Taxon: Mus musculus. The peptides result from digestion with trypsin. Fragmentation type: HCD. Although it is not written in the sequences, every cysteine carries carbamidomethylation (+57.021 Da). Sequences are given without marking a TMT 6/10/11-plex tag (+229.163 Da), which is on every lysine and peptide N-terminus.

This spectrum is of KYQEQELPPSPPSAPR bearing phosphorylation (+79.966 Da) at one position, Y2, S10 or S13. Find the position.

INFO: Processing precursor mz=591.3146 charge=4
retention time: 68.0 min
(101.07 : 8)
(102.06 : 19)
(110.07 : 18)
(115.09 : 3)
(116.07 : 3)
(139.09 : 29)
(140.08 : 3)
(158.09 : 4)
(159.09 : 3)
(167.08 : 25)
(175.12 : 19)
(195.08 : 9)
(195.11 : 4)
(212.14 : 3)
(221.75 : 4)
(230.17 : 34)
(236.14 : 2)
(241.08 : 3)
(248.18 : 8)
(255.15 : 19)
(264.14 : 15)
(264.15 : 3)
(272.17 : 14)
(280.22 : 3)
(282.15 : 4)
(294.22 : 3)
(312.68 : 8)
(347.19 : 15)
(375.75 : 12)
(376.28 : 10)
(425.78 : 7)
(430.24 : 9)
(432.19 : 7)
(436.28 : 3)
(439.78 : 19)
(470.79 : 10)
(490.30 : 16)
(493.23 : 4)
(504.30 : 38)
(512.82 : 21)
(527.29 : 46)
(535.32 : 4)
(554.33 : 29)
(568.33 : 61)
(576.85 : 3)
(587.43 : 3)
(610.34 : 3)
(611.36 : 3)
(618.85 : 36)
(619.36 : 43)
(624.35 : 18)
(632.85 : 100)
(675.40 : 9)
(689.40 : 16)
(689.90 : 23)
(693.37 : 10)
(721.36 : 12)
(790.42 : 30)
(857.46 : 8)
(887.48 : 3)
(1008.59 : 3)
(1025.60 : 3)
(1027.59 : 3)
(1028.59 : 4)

Site: S10. Peptide: KYQEQELPPS[+79.9663]PPSAPR. Supporting ion data: y6++ at 312.68, y4+ at 430.24 and y5+ at 527.29. Fit: S10, not S13. It is S10, and not Y2, that fits b4++ at 504.30, b5++ at 568.33 and b6++ at 632.85.

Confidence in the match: 99%
What each peak is: y1+ at 175.12, y2+ at 272.17, y4+ at 430.24, y5+ at 527.29, y5++ at 264.15, y6+ at 624.35, y6++ at 312.68, y9++ at 493.23, b1+ at 587.43, b1++ at 294.22, b2++ at 375.75, b3++ at 439.78, b4++ at 504.30, b5++ at 568.33, b6++ at 632.85, b7++ at 689.40, y1-NH3+ at 158.09, y2-NH3+ at 255.15, y7-H3PO4+ at 693.37, y7-H3PO4++ at 347.19, y8-H3PO4+ at 790.42, y9-H3PO4+ at 887.48, PP internal at 195.11, PPS-H2O internal at 264.14, PPS internal at 282.15, Imm-Q at 101.07, Imm-E at 102.06, intact tag at 230.17, b7++ M+1 at 689.90